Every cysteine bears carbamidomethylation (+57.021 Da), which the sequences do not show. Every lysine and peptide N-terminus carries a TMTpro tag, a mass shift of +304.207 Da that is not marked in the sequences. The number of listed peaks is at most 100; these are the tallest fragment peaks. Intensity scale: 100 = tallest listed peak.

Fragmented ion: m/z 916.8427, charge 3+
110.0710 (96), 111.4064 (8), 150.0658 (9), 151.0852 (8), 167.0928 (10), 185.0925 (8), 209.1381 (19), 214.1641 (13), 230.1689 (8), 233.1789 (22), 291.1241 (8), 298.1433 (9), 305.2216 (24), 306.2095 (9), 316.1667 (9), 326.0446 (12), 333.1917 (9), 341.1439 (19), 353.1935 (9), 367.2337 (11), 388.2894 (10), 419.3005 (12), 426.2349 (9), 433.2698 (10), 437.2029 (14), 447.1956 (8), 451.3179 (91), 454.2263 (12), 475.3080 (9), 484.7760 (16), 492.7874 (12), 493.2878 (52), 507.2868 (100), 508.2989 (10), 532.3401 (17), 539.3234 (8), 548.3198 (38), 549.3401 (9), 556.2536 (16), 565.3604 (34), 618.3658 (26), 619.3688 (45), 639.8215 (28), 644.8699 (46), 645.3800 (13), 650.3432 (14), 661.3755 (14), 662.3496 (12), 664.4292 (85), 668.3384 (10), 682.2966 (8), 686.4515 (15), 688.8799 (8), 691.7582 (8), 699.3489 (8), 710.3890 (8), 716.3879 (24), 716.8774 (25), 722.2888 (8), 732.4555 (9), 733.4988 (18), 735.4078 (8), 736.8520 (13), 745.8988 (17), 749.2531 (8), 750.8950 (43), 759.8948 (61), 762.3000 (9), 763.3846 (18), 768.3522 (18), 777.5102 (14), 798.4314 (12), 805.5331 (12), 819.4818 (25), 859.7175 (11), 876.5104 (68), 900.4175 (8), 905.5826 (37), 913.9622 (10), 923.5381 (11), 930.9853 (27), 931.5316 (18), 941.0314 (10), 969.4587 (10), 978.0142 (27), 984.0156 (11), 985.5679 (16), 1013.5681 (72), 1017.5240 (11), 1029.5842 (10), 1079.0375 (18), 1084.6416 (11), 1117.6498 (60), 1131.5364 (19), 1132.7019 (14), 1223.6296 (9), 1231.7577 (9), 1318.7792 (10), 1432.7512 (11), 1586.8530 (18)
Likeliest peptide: NLSLSGHVGFDSLPDQLVNK, probability 99%
Chemical formula: C110[13C]14H200N28[15N]4O37 | Precursor error: -1.5 ppm | Intensity explained: 43% | Backbone bonds with an ion: 12 of 19 | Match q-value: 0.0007 | Organism: Homo sapiens | Residues the ladder does not order: N1-L2, V8-S12, P14-Q16
Peak assignments: 110.0710 (imm. H) | 341.1439 (PDQ internal) | 451.3179 (y1) | 454.2263 (LPDQ internal) | 507.2868 (b7 2+) | 532.3401 (b2) | 565.3604 (y2) | 619.3688 (b3) | 664.4292 (y3) | 732.4555 (b4) | 750.8950 (b12-H2O 2+) | 759.8948 (b12 2+) | 777.5102 (y4) | 819.4818 (b5) | 876.5104 (b6) | 913.9622 (b15-NH3 2+) | 985.5679 (a7) | 1013.5681 (b7) | 1117.6498 (y7)

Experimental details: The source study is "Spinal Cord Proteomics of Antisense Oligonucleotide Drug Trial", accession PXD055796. The sample was sourced from Homo sapiens. Experimental condition: run type: fraction series; material: spinal cord tissue; extract: high-pH reversed-phase peptide fraction; fraction: 06. Protein digestion was performed with trypsin. Measured on Orbitrap Astral (HCD).